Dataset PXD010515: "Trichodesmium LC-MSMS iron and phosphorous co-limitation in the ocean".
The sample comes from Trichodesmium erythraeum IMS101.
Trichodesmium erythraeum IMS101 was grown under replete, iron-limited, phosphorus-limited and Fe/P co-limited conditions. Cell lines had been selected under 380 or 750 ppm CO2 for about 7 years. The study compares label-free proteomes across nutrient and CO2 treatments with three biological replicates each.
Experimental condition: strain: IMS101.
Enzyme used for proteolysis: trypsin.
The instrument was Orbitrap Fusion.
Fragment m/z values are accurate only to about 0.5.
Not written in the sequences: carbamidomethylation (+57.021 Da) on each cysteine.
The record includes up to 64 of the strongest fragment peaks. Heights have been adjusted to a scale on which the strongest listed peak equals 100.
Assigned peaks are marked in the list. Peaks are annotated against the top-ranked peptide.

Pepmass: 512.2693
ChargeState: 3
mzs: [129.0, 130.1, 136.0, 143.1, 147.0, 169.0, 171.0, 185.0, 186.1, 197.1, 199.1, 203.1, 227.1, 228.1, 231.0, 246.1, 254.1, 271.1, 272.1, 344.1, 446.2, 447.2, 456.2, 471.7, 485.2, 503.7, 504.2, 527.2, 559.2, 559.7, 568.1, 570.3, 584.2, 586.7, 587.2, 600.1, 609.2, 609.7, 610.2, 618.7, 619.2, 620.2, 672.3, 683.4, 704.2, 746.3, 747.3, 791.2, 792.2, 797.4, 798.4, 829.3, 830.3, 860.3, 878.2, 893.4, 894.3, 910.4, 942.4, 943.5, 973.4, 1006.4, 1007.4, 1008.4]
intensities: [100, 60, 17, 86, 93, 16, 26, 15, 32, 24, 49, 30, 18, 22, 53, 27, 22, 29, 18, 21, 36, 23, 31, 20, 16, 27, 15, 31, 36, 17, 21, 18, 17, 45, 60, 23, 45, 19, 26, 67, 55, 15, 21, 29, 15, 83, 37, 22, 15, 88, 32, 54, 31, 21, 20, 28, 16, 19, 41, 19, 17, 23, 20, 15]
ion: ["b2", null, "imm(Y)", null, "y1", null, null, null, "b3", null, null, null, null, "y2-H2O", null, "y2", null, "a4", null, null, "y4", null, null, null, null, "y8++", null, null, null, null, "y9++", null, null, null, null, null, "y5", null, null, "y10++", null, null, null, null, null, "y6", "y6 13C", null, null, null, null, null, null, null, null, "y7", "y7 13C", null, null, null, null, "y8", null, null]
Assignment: GAGLTELM(+15.99)HYSLVK (confidence 0.99)
Molecular formula: C68H111N17O21S | Monoisotopic mass: 1533.7861 Da | Precursor mass error: -0.0 ppm | Explained intensity: 34% | Organism: Trichodesmium erythraeum | Measured neutral mass: 1533.786 Da | Order taken from the database: G1-A2, S11-L12